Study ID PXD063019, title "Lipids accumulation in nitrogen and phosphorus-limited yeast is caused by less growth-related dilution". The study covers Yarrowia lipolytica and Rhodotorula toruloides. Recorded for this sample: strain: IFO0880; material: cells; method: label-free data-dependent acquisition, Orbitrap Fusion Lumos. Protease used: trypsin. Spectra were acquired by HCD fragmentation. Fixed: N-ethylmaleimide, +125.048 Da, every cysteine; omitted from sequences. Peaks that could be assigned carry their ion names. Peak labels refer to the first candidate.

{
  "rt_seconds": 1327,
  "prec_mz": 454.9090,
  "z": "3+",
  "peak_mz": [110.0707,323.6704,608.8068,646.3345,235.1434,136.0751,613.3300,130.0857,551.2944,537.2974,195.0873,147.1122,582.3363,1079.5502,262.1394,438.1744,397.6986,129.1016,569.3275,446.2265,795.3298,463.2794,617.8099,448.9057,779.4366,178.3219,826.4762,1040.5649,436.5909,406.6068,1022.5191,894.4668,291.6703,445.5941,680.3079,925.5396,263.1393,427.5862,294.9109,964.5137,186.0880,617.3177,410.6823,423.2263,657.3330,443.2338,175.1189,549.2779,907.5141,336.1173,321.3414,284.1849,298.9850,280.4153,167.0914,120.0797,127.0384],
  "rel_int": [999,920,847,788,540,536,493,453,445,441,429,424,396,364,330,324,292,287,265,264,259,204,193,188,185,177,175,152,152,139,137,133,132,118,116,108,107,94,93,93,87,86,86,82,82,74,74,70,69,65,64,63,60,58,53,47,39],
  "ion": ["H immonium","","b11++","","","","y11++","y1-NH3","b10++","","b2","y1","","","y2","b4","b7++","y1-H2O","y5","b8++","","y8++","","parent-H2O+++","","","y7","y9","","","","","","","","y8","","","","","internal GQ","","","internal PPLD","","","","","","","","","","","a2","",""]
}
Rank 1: HGQDVTRPPLDK
Confidence in the match: confident
Theoretical neutral mass: 1361.7052 Da | Matched intensity: 49% | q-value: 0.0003 | Order taken from the database: T6-R7, P9-L10